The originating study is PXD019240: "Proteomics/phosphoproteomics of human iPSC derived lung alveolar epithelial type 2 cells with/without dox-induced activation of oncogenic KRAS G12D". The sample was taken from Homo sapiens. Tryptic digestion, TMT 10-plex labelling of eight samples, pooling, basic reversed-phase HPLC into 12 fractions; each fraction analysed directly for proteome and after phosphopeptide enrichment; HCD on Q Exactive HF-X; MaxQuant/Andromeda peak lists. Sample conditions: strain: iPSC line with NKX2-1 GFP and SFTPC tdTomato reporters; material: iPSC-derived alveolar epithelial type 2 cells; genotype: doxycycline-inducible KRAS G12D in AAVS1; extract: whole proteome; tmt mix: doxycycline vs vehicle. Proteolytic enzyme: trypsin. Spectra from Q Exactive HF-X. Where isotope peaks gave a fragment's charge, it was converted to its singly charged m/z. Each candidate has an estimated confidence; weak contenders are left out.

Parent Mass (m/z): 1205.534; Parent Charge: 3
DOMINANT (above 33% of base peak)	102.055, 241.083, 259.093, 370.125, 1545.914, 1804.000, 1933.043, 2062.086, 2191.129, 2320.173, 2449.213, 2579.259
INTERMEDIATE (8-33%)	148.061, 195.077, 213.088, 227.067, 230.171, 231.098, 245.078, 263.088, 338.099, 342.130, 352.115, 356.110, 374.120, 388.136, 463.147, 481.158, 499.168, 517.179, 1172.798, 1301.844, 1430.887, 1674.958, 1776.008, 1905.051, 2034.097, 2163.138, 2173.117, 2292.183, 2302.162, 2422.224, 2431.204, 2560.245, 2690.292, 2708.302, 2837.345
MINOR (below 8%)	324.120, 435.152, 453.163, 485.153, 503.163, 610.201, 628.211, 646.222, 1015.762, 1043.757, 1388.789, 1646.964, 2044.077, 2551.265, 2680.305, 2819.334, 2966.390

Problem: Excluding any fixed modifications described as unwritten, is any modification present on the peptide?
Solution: Reportable modification: yes; a TMT 6/10/11-plex tag on the N-terminus, a TMT 6/10/11-plex tag on K1 and a TMT 6/10/11-plex tag on K2.

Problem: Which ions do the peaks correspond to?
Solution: 2191.129 is b12, 2062.086 is b11, 1545.914 is b7, 241.083 is internal EE-H2O, 259.093 is internal EE, 1933.043 is b10, 2320.173 is b13, 102.055 is imm E, 1804.000 is b9, 2449.213 is b14, 370.125 is internal EEE-H2O, 388.136 is internal EEE, 1674.958 is b8, 263.088 is y2, 148.061 is y1, 231.098 is internal EE-CO, 245.078 is y2-H2O, 2163.138 is a12, 2302.162 is b13-H2O, 2431.204 is b14-H2O, 1172.798 is b4, 1430.887 is b6, 230.171 is cleaved tag, 1301.844 is b5, 1905.051 is a10, 2560.245 is b15-H2O, 2034.097 is a11, 2173.117 is b12-H2O, 2292.183 is a13, 1776.008 is a9, 517.179 is internal EEEE, 2690.292 is b16-NH3, 374.120 is y3-H2O, 1043.757 is b3, 1646.964 is a8, 2819.334 is b17-NH3, 2044.077 is b11-H2O, 1015.762 is a3, 503.163 is y4-H2O

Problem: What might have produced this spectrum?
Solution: [+229.1629]-K[+229.1629]K[+229.1629]VEEEDEEEEEEEEEEEEEEDE (secure, 99%)

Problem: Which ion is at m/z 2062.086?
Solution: The peak at m/z 2062.086 is b11: the first 11 residues (KKVEEEDEEEE), charge 1+.

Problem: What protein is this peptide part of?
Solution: High mobility group protein B3 (HMGB3, O15347), residues 178 to 200.